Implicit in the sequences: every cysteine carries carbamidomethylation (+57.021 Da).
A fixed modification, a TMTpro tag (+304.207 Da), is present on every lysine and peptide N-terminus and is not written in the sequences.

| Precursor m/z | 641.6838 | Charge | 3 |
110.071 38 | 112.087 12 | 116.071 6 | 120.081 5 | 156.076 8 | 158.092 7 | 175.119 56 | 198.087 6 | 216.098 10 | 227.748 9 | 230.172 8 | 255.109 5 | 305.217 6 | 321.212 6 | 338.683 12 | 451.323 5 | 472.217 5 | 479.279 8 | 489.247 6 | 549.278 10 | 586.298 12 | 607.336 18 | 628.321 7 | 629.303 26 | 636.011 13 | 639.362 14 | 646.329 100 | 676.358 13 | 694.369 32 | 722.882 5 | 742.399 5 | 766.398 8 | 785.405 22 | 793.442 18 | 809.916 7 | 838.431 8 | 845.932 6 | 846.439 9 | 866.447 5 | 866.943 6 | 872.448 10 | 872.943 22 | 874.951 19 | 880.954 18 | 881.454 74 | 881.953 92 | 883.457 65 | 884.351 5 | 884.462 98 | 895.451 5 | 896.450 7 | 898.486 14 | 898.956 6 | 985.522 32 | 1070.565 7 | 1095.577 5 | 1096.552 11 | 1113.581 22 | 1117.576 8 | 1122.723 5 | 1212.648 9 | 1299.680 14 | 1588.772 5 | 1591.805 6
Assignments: 175.119 = y1; 549.278 = y4; 646.329 = y5; 722.882 = y12++; 766.398 = y13++; 479.279 = b2; 607.336 = b3; 694.369 = b4; 793.442 = b5; 639.362 = b9++; 158.092 = y1-NH3; 629.303 = y5-NH3; 785.405 = y6-NH3; 898.486 = y7-NH3; 985.522 = y8-NH3; 1113.581 = y9-NH3; 1212.648 = y10-NH3; 1299.680 = y11-NH3; 676.358 = b4-H2O; 866.447 = b13-NH3++; 636.011 = parent-NH3+++; 198.087 = SQ-H2O internal; 216.098 = SQ internal; 472.217 = PPYN internal; 112.087 = immonium R-NH3; 305.217 = whole tag; 866.943 = b13-NH3++ 13C
Leading candidate: SSQSVQSIRPPYNR, 99%
PTMs: only the fixed ones | Calculated mass: 1922.0295 Da | Intensity explained: 44% | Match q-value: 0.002 | Taxon: Homo sapiens | Residues whose order the peaks leave open: Q6-R9, P11-N13

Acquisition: Sample source (organism): Homo sapiens. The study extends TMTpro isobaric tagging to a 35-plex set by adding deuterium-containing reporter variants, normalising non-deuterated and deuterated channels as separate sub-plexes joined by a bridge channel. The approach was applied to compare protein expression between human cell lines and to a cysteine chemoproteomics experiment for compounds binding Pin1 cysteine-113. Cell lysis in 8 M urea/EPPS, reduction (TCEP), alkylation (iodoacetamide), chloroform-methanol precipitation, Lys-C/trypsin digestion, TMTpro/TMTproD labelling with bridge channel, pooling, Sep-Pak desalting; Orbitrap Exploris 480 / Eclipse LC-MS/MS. Conditions of this sample: material: cells. The protein sample was treated with trypsin for digestion. Fragmentation used: HCD.